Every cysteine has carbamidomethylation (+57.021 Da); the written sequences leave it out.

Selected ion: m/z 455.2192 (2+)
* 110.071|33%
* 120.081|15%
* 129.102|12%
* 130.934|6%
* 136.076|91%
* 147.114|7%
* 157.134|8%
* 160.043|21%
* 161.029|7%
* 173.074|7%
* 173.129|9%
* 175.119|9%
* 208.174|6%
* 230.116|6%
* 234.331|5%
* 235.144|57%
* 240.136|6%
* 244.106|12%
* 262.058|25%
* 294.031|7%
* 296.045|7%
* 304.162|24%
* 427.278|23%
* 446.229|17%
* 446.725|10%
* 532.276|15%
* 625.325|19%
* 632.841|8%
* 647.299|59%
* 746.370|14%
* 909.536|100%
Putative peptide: YVDLDER
Match probability: 0.99
Formula: C39H60N10O15
Monoisotopic mass: 908.4240 Da
Mass error: -0.1 ppm
Residues the ladder does not order: L4-D5
Peak annotations: {"175.119": "y1", "304.162": "y2", "532.276": "y4", "647.299": "y5", "746.370": "y6", "235.144": "a2", "136.076": "Imm-Y"}

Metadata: The sample under study is from Homo sapiens. The study asks how the ubiquitin ligase adaptor SPOP modifies ZMYND8 in clear cell renal cell carcinoma and drives mTOR inhibitor resistance. For this dataset, tagged ZMYND8 was co-expressed with ubiquitin and SPOP in 293T cells and immunopurified (anti-HA or anti-Flag) to map ubiquitination sites. Sample details: strain: HEK293T; material: cell lysate immunoprecipitate; genotype: overexpression of tagged ZMYND8, ubiquitin and SPOP. Proteins were digested with trypsin. For these measurements the instrument was LTQ Orbitrap Elite. Peaks come from MaxQuant's processed lists, in which most multiply charged fragments are given as 1+.